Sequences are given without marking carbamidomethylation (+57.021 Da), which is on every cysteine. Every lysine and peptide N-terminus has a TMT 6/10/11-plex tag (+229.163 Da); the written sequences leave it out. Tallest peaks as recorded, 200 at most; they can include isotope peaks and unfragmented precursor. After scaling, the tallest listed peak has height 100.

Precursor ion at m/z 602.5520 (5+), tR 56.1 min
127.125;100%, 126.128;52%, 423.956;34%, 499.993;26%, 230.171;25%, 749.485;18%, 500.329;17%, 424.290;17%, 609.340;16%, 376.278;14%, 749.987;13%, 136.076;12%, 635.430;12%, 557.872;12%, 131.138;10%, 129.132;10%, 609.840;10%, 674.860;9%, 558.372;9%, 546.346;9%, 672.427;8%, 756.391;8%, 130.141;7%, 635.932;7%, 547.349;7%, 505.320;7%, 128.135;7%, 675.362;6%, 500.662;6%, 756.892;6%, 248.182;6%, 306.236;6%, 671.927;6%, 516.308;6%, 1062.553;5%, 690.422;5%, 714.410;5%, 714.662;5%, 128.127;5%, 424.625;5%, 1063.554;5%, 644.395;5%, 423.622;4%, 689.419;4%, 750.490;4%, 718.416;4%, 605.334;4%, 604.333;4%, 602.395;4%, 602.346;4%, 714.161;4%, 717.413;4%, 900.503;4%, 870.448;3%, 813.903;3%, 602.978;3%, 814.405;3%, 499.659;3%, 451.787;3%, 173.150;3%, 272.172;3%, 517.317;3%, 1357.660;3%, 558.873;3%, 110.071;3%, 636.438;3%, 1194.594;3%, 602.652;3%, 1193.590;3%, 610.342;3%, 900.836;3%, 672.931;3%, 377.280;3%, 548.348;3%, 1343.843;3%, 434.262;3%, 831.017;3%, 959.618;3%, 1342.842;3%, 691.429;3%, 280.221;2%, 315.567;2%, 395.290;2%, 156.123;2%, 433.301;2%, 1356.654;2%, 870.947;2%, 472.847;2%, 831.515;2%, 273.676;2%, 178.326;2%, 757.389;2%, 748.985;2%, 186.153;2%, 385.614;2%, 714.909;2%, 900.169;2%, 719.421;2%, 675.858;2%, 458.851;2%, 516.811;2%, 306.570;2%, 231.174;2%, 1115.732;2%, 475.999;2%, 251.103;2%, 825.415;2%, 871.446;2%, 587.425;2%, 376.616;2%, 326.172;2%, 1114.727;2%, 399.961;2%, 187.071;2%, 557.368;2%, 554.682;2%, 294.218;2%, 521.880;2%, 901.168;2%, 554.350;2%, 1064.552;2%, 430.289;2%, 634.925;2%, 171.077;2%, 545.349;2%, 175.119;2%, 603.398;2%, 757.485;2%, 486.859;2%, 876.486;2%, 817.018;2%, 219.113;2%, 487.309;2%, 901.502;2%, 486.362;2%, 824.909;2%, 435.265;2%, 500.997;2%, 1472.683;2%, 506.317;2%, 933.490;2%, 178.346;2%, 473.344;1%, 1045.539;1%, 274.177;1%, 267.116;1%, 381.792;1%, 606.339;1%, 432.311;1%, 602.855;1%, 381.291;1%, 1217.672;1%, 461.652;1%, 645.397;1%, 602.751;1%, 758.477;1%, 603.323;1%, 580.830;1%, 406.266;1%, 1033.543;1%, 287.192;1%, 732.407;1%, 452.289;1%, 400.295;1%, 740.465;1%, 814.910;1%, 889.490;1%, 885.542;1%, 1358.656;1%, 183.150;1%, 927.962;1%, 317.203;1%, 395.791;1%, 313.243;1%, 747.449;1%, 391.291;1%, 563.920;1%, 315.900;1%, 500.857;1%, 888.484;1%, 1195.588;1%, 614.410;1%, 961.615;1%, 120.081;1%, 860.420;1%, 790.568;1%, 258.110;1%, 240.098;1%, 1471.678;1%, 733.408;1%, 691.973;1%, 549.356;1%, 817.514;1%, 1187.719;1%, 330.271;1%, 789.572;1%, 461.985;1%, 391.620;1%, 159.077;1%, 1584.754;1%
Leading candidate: KKPLDIDYMGEEQLREK
Estimated confidence: secure, 99%
Runners-up: none
Modifications: only the fixed ones
Formula: C123[13C]16H230N28[15N]4O38S
Mass error: +1.6 ppm
Intensity explained: 63%
Cleavages seen: 13 of 16
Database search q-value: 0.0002
Order taken from the database: P3-L4, Q13-R15
Matched peaks: 126.128 (reporter ion); 127.125 (reporter ion); 128.127 (reporter ion); 128.135 (reporter ion); 129.132 (reporter ion); 130.141 (reporter ion); 131.138 (reporter ion); 136.076 (imm(Y)); 159.077 (GE-28 internal); 187.071 (GE internal); 230.171 (intact tag); 231.174 (intact tag iso1); 240.098 (EQ-18 internal); 258.110 (EQ internal); 294.218 (b1^2); 315.567 (b2^3); 315.900 (b2^3 iso1); 326.172 (PLD internal); 376.278 (y1); 377.280 (y1 iso1); 385.614 (b4^3); 423.956 (b5^3); 424.290 (b5^3 iso1); 424.625 (b5^3 iso2); 451.787 (y5^2); 452.289 (y5^2 iso1); 461.652 (b6^3); 461.985 (b6^3 iso1); 472.847 (b2^2); 487.309 (y2-18); 499.993 (b7^3); 500.329 (b7^3 iso1); 500.662 (b7^3 iso2); 500.997 (b7^3 iso3); 505.320 (y2); 516.308 (y6^2); 516.811 (y6^2 iso1); 554.350 (b8^3); 554.682 (b8^3 iso1); 580.830 (y7^2); 587.425 (b1); 609.340 (y8^2); 609.840 (y8^2 iso1); 610.342 (y8^2 iso2); 635.430 (b5^2); 635.932 (b5^2 iso1); 636.438 (b5^2 iso2); 644.395 (y3-17); 645.397 (y3-17 iso1); 674.860 (y9^2); 675.362 (y9^2 iso1); 675.858 (y9^2 iso2); 691.973 (b6^2); 749.485 (b7^2); 749.987 (b7^2 iso1); 750.490 (b7^2 iso2); 756.391 (y10^2); 756.892 (y10^2 iso1); 757.389 (y10^2 iso2); 757.485 (y4-17); 813.903 (y11^2); 814.405 (y11^2 iso1); 814.910 (y11^2 iso2); 831.017 (b8^2); 831.515 (b8^2 iso1); 870.448 (y12^2); 870.947 (y12^2 iso1); 871.446 (y12^2 iso2); 885.542 (y5-17); 927.962 (y13^2); 1217.672 (y8)

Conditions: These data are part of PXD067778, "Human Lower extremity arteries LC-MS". Sample origin: Homo sapiens. The sample: material: lower extremity artery. The digest was prepared with trypsin. Instrument = TripleTOF 5600; fragmentation = HCD.